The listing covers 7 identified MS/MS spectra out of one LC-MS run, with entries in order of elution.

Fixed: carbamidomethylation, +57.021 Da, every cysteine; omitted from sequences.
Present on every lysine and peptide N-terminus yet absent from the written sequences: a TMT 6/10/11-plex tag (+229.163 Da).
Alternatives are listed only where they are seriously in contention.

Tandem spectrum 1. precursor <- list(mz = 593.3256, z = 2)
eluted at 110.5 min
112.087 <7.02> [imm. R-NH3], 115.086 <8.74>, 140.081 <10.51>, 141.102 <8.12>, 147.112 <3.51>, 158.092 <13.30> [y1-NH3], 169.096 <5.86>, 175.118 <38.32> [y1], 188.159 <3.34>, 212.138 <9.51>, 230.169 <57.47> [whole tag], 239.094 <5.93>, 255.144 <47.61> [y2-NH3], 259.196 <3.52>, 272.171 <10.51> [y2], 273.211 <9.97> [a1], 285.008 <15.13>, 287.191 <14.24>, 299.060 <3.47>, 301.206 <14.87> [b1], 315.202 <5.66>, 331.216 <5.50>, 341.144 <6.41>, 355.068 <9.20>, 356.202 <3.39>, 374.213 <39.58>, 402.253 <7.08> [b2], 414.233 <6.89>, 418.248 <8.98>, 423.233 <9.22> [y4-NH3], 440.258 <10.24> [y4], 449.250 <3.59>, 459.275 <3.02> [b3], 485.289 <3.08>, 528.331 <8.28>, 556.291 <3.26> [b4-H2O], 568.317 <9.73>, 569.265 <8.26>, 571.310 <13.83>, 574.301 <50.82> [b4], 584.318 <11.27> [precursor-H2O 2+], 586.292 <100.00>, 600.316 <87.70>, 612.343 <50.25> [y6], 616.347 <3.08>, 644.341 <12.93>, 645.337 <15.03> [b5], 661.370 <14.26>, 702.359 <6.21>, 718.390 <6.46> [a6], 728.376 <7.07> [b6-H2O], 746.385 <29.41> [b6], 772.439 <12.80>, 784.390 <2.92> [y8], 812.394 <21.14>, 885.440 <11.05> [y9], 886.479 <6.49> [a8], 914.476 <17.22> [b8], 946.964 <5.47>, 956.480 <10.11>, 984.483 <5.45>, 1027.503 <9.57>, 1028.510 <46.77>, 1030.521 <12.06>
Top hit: ATGDATPAPR
ID confidence: 99%
Not ruled out: nothing close
Backbone bonds with an ion: 8 of 9; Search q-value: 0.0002; From protein: glutaminase (CHLRE_03g167051v5, A0A2K3DWS8); Stretches of unproven order: P7-A8

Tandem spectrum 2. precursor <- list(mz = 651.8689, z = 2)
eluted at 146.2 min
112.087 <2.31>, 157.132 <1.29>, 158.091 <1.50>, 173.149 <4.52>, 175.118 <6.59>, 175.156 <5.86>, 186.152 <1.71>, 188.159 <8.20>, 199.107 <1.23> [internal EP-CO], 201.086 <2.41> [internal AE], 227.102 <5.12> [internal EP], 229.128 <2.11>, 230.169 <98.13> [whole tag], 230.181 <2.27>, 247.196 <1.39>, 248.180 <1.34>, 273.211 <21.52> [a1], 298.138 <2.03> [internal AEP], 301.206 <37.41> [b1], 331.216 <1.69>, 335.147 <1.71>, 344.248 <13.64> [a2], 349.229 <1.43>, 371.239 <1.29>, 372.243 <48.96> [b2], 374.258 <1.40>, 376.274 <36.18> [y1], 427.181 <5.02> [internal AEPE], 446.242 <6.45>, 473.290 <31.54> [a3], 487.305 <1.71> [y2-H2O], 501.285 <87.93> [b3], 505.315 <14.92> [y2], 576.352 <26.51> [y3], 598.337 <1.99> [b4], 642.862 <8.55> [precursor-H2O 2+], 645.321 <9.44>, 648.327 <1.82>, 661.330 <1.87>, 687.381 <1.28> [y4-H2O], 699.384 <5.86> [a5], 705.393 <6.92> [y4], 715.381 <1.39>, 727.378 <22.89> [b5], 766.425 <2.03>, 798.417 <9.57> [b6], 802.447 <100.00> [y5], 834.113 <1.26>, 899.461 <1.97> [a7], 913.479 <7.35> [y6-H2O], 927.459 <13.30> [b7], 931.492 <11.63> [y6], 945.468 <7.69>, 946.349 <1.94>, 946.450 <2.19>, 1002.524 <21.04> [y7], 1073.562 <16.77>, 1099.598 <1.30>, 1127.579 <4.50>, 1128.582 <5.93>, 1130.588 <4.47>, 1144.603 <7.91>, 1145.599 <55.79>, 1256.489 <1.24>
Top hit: AAEPEAEK
ID confidence: 99%
Not ruled out: nothing close
Backbone bonds with an ion: 7 of 7; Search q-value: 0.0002; From protein: TRAF3-interacting protein 1 (CHLRE_11g467739v5, A8JBY2); Stretches of unproven order: none

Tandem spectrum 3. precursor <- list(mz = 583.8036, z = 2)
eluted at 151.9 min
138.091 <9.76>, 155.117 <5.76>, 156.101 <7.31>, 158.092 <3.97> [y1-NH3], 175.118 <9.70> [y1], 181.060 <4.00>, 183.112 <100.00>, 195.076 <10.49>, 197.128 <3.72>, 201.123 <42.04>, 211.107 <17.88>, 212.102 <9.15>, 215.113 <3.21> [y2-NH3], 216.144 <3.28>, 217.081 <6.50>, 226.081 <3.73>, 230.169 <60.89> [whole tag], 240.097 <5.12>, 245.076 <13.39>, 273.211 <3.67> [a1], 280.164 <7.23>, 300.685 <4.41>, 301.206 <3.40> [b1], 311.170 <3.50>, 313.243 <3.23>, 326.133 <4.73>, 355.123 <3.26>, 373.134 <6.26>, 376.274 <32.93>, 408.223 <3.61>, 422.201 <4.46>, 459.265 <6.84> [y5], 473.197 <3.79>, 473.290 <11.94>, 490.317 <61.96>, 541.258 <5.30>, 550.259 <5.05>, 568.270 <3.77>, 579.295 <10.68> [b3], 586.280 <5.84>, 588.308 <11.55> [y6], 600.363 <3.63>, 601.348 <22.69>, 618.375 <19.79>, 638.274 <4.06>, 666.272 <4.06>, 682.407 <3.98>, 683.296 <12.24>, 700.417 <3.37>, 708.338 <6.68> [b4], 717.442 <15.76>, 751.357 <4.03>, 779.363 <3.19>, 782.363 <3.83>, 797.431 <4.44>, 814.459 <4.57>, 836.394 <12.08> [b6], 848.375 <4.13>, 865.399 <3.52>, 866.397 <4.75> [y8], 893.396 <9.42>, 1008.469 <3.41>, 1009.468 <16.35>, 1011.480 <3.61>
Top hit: AYDEAGVGR
ID confidence: 90%
Not ruled out: nothing close
Backbone bonds with an ion: 5 of 8; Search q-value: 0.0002; From protein: COP9 signalosome complex subunit 2 (CHLRE_01g030800v5, A0A2K3E6P1); Stretches of unproven order: Y2-D3, A5-G6, V7-G8

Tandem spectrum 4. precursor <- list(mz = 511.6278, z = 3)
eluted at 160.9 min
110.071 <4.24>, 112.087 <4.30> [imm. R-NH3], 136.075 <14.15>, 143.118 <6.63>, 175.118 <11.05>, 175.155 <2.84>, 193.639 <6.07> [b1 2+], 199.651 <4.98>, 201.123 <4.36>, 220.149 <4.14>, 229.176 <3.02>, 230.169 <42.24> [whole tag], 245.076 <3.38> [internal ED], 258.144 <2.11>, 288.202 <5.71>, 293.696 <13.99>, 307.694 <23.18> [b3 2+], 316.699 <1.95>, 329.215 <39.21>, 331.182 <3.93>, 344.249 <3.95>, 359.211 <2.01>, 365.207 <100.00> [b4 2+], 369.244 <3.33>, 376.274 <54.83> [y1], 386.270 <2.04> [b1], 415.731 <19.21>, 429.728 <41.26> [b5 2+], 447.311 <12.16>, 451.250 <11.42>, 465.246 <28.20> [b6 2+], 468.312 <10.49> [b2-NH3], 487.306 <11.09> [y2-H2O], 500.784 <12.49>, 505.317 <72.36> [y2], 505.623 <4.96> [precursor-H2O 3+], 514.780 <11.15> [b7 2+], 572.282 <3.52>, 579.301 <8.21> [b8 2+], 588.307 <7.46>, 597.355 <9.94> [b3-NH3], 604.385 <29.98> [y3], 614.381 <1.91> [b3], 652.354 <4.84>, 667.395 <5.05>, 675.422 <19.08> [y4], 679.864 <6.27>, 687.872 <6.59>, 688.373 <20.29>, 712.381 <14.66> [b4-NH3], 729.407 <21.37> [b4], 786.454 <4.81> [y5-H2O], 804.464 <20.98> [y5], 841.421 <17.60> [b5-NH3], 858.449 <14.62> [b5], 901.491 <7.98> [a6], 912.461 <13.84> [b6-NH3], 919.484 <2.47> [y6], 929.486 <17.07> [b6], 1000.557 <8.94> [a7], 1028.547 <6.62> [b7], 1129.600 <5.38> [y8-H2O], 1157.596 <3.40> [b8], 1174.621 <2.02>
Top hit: RVEDEAVEK
ID confidence: 99%
Not ruled out: nothing close
Backbone bonds with an ion: 7 of 8; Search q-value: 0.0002; From protein: Uncharacterized protein (CHLRE_11g482001v5, A0A2K3D8S7); Stretches of unproven order: V2-E3

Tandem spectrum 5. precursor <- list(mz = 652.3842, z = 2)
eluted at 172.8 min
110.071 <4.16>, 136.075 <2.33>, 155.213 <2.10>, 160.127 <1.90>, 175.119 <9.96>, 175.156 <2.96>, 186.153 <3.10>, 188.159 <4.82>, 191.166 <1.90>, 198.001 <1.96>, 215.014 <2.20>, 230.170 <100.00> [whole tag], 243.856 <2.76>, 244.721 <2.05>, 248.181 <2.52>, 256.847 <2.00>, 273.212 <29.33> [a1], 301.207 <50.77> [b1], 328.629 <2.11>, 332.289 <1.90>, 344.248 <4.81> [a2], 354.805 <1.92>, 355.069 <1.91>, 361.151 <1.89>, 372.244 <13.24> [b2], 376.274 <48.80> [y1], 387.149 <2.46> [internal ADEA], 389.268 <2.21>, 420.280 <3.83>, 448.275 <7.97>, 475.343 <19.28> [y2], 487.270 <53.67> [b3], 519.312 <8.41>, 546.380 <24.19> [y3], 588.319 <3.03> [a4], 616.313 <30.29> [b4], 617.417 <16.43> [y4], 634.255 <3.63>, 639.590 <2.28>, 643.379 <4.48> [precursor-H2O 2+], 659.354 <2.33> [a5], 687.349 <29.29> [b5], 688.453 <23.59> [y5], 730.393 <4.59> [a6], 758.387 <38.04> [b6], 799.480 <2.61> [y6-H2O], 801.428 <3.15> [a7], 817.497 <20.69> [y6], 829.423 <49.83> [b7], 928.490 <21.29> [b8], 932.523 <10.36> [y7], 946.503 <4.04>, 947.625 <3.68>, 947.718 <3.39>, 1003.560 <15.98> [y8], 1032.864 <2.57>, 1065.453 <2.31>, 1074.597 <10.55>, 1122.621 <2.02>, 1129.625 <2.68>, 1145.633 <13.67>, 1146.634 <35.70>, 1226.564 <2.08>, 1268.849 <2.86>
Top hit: AADEAAAVK
ID confidence: 99%
Not ruled out: nothing close
Backbone bonds with an ion: 8 of 8; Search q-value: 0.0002; From protein: Activator of Hsp90 ATPase AHSA1-like N-terminal domain-containing protein (CHLRE_07g321850v5, A0A2K3DJ31); Stretches of unproven order: none

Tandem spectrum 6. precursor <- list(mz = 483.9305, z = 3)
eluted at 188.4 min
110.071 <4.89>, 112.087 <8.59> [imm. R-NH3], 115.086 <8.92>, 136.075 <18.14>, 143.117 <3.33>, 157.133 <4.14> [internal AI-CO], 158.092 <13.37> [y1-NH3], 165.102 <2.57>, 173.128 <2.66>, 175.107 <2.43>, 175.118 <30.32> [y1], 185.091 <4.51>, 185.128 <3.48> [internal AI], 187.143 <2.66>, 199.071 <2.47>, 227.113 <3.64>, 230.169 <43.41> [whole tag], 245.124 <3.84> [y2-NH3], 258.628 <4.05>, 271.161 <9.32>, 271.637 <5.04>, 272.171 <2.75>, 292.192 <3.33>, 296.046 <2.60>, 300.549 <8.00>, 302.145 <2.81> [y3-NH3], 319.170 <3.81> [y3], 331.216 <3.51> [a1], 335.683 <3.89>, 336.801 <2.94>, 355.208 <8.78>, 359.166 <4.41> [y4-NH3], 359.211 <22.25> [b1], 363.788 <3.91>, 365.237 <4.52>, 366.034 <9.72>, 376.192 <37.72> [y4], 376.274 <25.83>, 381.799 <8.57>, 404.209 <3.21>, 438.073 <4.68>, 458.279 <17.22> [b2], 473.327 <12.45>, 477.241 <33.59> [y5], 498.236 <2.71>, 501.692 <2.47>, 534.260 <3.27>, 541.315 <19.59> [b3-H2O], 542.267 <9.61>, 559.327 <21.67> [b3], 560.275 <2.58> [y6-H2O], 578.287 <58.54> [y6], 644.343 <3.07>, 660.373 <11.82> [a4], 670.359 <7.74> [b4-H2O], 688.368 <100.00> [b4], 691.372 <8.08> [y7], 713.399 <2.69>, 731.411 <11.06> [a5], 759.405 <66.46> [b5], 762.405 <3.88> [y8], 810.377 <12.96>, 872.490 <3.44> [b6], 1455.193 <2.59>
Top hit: EVTEAITTGGSR
ID confidence: 99%
Not ruled out: nothing close
Backbone bonds with an ion: 10 of 11; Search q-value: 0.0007; Stretches of unproven order: G10-S11

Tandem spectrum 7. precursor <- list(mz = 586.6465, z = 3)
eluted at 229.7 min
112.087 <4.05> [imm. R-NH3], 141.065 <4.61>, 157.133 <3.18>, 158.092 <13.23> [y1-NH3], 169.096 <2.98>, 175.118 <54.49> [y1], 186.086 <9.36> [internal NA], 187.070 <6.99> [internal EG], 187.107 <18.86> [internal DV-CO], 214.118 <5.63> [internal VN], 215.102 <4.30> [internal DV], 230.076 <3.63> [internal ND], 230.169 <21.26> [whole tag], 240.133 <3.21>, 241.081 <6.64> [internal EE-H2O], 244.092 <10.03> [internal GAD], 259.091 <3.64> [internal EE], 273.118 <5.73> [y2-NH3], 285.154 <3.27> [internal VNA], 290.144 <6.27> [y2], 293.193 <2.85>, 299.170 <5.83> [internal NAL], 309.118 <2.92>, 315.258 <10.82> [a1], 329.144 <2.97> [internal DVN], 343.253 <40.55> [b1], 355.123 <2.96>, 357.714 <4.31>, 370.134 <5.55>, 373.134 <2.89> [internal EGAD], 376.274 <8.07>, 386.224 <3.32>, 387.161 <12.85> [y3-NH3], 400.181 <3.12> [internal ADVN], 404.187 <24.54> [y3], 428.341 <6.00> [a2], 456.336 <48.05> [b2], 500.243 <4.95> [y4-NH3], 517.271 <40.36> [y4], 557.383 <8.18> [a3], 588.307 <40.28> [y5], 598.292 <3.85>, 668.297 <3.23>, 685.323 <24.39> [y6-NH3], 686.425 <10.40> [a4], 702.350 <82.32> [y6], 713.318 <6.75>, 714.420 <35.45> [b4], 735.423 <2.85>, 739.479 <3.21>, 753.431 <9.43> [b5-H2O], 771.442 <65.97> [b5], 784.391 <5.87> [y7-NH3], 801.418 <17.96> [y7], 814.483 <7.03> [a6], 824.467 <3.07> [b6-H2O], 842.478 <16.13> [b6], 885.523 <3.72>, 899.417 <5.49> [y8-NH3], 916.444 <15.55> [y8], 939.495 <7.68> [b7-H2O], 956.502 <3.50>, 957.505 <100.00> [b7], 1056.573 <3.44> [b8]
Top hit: LIEEGADVNALNDR
ID confidence: 99%
Not ruled out: nothing close
Backbone bonds with an ion: 12 of 13; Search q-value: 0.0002; From protein: Uncharacterized protein (CHLRE_16g674300v5, A8J3J0); Stretches of unproven order: none

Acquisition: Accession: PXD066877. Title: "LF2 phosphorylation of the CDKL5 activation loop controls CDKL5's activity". Species of origin: Chlamydomonas reinhardtii. Sample details: method: TMT 6-plex, Q Exactive Plus. Digestion of the proteins employed trypsin. Fragmentation mode: HCD.